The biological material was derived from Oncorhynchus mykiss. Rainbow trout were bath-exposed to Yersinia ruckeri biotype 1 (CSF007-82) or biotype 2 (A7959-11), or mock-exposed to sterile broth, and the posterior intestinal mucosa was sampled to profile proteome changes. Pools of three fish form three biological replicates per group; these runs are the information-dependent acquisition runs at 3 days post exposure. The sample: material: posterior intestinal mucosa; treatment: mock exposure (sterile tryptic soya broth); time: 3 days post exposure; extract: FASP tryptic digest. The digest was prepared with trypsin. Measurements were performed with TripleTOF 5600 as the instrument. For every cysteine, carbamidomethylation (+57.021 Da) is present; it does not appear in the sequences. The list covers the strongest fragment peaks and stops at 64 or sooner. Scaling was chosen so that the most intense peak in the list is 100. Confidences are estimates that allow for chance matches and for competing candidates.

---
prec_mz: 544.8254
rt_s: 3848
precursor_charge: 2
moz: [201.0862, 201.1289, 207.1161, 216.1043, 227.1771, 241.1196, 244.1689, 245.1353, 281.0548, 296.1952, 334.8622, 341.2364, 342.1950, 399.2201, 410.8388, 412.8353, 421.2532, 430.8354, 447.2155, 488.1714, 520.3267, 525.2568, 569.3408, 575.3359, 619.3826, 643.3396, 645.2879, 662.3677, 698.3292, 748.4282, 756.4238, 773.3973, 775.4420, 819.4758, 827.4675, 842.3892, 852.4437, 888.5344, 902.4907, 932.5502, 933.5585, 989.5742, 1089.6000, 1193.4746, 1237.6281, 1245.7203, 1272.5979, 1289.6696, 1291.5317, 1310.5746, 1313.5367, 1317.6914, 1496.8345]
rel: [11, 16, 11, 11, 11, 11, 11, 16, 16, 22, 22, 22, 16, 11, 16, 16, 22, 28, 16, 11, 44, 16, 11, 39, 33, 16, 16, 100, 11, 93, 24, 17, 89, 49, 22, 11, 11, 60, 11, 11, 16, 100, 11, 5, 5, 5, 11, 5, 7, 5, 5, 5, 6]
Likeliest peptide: VGIAEVVFVR (very strong, 99%)
Chemical formula: C51H85N13O13; Calculated mass: 1087.6390 Da; Share of listed intensity explained: 30%; Neutral mass: 1087.636 Da
Fragment annotation: [(399.2201, "int AEVV"), (421.2532, "y3"), (520.3267, "y4"), (619.3826, "y5"), (748.4282, "y6"), (819.4758, "y7"), (932.5502, "y8"), (989.5742, "y9")]